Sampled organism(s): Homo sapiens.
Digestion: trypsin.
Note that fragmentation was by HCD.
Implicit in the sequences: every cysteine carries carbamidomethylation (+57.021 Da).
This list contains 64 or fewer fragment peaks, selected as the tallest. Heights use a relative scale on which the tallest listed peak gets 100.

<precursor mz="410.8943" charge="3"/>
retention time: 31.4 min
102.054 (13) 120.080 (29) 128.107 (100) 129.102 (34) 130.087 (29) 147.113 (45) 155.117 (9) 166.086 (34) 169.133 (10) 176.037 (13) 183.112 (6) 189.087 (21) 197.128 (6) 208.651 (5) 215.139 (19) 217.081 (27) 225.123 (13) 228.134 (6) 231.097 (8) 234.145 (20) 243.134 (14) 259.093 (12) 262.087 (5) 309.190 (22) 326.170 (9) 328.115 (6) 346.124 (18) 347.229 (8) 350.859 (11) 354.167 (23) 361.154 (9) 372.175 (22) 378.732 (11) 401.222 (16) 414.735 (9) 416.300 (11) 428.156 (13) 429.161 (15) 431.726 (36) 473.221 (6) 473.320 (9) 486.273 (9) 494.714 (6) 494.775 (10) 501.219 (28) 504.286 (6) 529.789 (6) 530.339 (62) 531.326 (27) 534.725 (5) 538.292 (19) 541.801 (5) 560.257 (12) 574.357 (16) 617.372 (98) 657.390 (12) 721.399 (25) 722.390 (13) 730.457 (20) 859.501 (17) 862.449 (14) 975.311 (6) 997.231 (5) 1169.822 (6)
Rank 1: (ac)-LSEELSGGRLK (confidence 70%); or (ac)-LSEELSGGRIK (confidence 25%)
These differ only by I and L, which have the same mass.
Marked peaks (top candidate):
102.054,Imm-E
128.107,a1
129.102,y1-H2O
130.087,y1-NH3
147.113,y1
189.087,int(SE-CO)
208.651,y3²⁺
215.139,a2
217.081,int(SE)
225.123,b2-H2O
231.097,int(EE-CO)
243.134,b2
259.093,int(EE)
309.190,y6²⁺
328.115,int(SEE-H2O)
346.124,int(SEE)
354.167,b3-H2O
372.175,b3
416.300,y3
473.221,a4
473.320,y4
494.775,y9²⁺
501.219,b4
530.339,y5
538.292,y10²⁺
617.372,y6
730.457,y7
859.501,y8